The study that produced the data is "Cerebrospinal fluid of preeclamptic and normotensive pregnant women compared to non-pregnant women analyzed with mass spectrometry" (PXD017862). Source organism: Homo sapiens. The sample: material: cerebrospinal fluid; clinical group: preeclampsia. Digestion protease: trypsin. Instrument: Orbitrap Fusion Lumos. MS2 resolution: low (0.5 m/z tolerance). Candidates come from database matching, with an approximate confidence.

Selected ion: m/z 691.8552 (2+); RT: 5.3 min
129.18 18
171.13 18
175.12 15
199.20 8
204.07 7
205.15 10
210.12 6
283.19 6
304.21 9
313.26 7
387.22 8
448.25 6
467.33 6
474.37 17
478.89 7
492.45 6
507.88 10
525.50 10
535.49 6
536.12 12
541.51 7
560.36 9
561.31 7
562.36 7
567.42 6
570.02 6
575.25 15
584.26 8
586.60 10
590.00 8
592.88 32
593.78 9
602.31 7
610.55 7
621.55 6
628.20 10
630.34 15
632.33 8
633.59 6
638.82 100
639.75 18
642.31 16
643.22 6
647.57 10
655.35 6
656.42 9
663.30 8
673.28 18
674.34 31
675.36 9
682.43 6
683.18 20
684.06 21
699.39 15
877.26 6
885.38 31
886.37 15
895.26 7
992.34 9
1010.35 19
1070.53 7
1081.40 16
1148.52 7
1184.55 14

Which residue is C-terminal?
R, arginine.

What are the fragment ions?
a2 = 171.13, y1 = 175.12, b2 = 199.20, b3 = 313.26, y3 = 387.22, y4 = 474.37, y12++ = 592.88, y6 = 642.31, y6 M+1 = 643.22, prec-H2O++ = 683.18, y7 = 699.39, y9 = 885.38, y9 M+1 = 886.37, y11 = 1070.53, y12 = 1184.55

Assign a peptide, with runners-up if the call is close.
VVNGKGEGPASPDR
P(correct): 99%

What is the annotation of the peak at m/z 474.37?
mz=474.37; ion=y4; description=the last 4 residues (SPDR), charge 1+

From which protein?
Neuronal cell adhesion molecule (NRCAM, Q92823), residues 930 to 943.

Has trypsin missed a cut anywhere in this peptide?
1, namely after K5.

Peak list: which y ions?
y1, y3, y4, y6, y7, y9, y11 and y12.